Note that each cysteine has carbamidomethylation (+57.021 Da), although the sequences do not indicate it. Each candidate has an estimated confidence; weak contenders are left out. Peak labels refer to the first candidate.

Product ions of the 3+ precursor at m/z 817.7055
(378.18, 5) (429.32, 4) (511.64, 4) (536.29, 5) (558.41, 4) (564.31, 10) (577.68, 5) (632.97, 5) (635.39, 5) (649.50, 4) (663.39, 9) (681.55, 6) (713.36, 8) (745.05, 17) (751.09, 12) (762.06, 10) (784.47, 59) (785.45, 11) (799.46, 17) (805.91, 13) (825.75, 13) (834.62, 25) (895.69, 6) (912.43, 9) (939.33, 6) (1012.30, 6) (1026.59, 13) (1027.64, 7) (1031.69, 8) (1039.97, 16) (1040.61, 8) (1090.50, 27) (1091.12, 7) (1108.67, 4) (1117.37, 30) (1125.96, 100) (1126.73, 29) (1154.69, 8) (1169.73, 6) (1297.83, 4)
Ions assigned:
- 1125.96: y19++
- 784.47: y6
- 1117.37: y19-H2O++
- 1090.50: y18++
- 834.62: b15++
- 1039.97: y17++
- 1026.59: y8
- 825.75: b15-H2O++ or b8
- 785.45: y6 isotope
- 912.43: y7
- 713.36: b13++
- 1154.69: y9
- 1027.64: y8 isotope
- 1169.73: b11
- 1012.30: b18++
- 632.97: y10-H2O++
- 1297.83: b12
- 429.32: y3
- 649.50: b12++
- 558.41: y4
Candidate sequences: {"TVATSDNK[Label:13C(6)15N(2)]DTQQQNQPEEDER[Label:13C(6)15N(4)]": "99%"}
Calculated monoisotopic mass: 2450.0912 Da | Error: +1.4 ppm | Matched intensity: 66% | Backbone bonds with an ion: 10 of 20 | Protein match: Uncharacterized protein (NWMN_2489, A0A0H3KJ14) | Location: 10-30 | Taxon: Staphylococcus aureus | Neutral mass: 2450.095 Da

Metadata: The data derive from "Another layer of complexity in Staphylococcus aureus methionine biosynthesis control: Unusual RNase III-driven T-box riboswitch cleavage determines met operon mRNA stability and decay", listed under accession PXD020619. Sample: Staphylococcus aureus subsp. aureus str. Newman. Sample details: strain: Newman; material: cells; medium: chemically defined medium without methionine; treatment: methionine addition after methionine deprivation; dose: 10 mM methionine. Protein digestion was performed with trypsin. Expect fragment mass errors of up to 0.5 m/z.